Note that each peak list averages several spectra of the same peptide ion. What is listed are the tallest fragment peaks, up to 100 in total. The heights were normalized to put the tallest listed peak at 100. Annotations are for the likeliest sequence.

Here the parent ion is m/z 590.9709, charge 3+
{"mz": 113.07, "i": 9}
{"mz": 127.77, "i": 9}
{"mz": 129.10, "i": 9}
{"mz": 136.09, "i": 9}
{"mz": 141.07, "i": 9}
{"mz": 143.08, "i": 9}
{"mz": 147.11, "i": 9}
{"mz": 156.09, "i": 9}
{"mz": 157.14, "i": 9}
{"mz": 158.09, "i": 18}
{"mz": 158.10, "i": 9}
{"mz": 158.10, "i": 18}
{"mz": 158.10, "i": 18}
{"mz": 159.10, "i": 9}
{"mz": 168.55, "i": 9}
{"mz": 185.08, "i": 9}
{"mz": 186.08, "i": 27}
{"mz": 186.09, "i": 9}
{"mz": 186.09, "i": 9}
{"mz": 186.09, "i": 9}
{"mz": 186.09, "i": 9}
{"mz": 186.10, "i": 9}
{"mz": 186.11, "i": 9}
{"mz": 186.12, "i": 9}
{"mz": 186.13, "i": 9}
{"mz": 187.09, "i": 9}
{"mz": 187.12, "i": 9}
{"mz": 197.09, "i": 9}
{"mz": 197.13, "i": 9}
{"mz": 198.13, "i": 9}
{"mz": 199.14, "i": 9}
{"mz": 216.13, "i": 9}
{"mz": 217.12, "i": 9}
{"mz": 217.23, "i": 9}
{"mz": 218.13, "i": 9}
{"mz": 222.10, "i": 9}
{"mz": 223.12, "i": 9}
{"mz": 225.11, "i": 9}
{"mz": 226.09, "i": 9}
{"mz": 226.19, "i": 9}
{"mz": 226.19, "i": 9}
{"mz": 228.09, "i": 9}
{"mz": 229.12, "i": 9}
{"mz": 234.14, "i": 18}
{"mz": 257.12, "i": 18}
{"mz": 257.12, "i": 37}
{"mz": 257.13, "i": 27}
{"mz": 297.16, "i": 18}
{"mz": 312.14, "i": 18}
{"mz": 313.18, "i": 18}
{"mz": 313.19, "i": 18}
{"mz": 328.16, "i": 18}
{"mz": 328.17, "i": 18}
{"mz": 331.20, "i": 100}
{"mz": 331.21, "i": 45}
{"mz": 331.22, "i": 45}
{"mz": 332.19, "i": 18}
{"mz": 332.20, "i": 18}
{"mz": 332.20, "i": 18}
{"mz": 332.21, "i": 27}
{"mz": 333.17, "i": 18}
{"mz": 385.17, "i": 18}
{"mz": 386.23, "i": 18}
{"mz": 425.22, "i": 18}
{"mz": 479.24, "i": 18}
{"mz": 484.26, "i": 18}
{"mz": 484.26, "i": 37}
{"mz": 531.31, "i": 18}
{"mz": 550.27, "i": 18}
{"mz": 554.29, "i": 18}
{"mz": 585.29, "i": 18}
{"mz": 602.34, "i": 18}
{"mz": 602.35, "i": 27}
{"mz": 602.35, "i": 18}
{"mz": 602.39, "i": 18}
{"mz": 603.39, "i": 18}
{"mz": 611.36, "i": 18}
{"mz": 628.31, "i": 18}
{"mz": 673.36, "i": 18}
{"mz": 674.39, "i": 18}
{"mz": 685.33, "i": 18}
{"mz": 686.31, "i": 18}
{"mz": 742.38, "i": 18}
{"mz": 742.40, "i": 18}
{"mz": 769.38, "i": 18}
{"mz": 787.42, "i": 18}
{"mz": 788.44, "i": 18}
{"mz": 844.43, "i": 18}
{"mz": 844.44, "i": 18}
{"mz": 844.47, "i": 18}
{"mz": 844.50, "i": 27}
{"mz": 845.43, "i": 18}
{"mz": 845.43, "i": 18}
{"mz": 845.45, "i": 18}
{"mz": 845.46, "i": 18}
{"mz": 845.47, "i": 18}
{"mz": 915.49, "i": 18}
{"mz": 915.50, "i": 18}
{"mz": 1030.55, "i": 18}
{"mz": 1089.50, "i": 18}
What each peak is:
331.20: y3
257.12: internal-NAA
257.13: b3
158.09: a2
234.14: y2
313.19: y3-H2O
328.16: b4
385.17: b5
484.26: b6
531.31: y5
585.29: p-NH3^3
602.35: y6
628.31: b8
673.36: y7
685.33: y15-NH3^2
787.42: y8
844.44: y9
915.49: y10
1030.55: y11
129.10: y1-H2O
186.09: b2
216.13: y2-H2O
217.12: y2-NH3
229.12: a3
Ranked matches:
1) NAAAGVSGLN[+0.9840]AGNAASIPSK, probability 95%
2) NAAAGVSGLNAGN[+0.9840]AASIPSK, probability 5%
The peaks do not settle the modification site.
Modifications: deamidation on N10
Calculated monoisotopic mass: 1769.8908 Da
Explained intensity: 30%
Bonds covered: 15 of 19
Protein: Non-specific lipid-transfer protein (P19656)
Species: Zea mays
Residues the ladder does not order: N1-A2, S7-G8, S16-I17, S19-K20

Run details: The analysed material came from Zea mays. MS/MS fragmentation: CID.